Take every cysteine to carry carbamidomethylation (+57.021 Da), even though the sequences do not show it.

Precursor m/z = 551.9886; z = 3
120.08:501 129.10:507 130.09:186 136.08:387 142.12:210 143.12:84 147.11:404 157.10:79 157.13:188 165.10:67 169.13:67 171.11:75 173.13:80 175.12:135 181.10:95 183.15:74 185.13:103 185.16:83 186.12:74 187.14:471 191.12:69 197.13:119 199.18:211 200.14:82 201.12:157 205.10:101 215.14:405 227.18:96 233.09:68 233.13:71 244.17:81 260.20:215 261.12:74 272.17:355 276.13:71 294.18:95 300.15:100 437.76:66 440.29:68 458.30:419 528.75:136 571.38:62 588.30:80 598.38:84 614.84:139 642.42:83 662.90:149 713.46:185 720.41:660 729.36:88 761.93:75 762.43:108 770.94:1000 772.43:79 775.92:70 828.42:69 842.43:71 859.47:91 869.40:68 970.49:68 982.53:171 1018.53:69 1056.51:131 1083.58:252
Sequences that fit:
1. ITDENRLVAALPTIK (prob. 0.99)
Modifications: none
Molecular formula: C73H128N20O23
Monoisotopic mass: 1652.9461 Da
Precursor error: -1.3 ppm
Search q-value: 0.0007
Ions assigned: 129.10 -> y1-H2O; 130.09 -> y1-NH3; 143.12 -> internal VA-CO; 147.11 -> y1; 157.13 -> internal AL-CO; 171.11 -> internal VA; 185.13 -> internal AL; 187.14 -> a2; 197.13 -> b2-H2O; 215.14 -> b2; 260.20 -> y2; 440.29 -> y4-H2O; 458.30 -> y4; 571.38 -> y5; 598.38 -> y11^2; 642.42 -> y6; 662.90 -> y12^2; 713.46 -> y7; 720.41 -> y13^2; 761.93 -> y14-H2O^2; 762.43 -> y14-NH3^2; 770.94 -> y14^2; 842.43 -> b7; 1083.58 -> b10

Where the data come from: The digest was prepared with trypsin.